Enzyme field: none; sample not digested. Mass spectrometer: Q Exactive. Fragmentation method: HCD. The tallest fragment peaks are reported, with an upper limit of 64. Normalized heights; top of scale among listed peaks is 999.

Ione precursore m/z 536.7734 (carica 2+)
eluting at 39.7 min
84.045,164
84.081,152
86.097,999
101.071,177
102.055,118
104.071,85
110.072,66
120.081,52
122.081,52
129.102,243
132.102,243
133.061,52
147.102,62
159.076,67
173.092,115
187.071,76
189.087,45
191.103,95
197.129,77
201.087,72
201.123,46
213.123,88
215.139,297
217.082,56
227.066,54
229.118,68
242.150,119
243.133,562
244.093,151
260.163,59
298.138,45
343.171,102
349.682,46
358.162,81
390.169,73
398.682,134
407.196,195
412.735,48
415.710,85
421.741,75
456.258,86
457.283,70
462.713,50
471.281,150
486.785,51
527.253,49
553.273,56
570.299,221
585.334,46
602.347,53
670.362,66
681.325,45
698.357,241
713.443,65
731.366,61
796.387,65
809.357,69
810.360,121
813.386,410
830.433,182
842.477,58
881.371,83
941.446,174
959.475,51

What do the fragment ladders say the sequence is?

From precursor m/z 536.7734 and charge 2+, the neutral mass comes to 1071.532 Da.

From the N-terminus, the b series, with one proton (1.007) as its origin:
b 187.071: +186.064 = possibly W, or A + D, or E + G (order not shown)
b 343.171: +156.100 = R
b 456.258: +113.087 = L/I
b 570.299: +114.041 = N
b 698.357: +128.058 = Q
b 813.386: +115.029 = D
b 941.446: +128.060 = Q
Subtracting water and the last b ion from MH+: 113.08 = L/I

Result: [186.064 Da]RLNQDQL, incomplete where a mass is shown. L = Leu or Ile.

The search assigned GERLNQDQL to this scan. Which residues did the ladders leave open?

GE accounts for the 186.064 gap (calc. 186.064).
Peptide mass: 1071.531 Da (calculated).

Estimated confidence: secure
Assigned peaks:
132.102 → y1 +L
260.163 → y2 +Q
187.071 → b2 +GE
343.171 → b3 +R
456.258 → b4 +L
570.299 → b5 +N
698.357 → b6 +Q
349.682 → b6^2+
813.386 → b7 +D
407.196 → b7^2+
941.446 → b8 +Q
242.150 → y2-H2O
243.133 → y2-NH3
358.162 → y3-NH3
553.273 → b5-NH3
681.325 → b6-NH3
398.682 → b7-NH3^2+
462.713 → b8-NH3^2+
159.076 → a2
670.362 → a6
244.093 → internal-QD
84.045 → imm E-H2O
86.097 → imm L/I
101.071 → imm Q
102.055 → imm E